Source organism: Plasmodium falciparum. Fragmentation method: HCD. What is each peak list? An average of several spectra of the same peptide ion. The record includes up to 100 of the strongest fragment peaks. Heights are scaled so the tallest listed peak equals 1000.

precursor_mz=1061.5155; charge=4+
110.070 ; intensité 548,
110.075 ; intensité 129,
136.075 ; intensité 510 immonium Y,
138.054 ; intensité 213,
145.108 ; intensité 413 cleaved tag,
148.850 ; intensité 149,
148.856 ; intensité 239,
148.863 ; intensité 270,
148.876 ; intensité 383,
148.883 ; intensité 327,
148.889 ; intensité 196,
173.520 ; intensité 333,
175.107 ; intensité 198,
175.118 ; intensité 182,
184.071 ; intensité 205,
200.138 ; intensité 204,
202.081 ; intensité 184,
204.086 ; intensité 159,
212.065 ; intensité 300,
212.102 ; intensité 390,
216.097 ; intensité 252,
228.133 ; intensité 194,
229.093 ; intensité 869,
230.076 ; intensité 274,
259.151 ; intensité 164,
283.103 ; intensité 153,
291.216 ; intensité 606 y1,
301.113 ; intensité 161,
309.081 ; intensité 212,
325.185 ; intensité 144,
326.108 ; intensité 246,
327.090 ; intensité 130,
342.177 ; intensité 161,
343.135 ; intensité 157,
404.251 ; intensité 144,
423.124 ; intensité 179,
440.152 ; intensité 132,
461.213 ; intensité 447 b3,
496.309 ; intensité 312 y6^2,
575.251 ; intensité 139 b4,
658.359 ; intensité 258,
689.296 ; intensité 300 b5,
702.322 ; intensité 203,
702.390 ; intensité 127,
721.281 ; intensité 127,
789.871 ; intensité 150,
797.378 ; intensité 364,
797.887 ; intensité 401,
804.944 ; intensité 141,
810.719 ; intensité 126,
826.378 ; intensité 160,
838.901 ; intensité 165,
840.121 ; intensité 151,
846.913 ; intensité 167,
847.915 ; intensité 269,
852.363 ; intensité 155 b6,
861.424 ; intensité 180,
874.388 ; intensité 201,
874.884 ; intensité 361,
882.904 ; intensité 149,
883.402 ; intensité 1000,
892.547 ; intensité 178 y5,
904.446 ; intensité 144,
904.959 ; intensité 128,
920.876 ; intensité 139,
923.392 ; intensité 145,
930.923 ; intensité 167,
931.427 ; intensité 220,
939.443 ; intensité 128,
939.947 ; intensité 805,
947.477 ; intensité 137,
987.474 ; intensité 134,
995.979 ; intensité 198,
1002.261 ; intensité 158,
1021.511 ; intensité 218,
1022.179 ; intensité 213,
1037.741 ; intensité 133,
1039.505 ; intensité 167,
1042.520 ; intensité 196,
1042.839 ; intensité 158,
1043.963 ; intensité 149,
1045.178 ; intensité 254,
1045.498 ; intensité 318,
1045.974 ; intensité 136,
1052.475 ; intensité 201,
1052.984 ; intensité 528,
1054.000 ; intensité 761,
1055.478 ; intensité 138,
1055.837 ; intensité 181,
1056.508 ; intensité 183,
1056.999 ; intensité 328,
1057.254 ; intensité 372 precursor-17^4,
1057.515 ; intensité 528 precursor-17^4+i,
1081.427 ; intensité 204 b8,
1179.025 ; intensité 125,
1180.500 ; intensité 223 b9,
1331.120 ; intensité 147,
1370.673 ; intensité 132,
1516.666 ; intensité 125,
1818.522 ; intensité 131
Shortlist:
#1 [iTRAQ4plex]-SNDNNYDNVPNIC[Carbamidomethyl]SNEK[iTRAQ4plex]SDNINVNNDVTNNK[iTRAQ4plex]K[iTRAQ4plex]: good
Monoisotopic mass: 4242.0331 Da
Intensity explained: 18%
Bonds covered: 9 of 31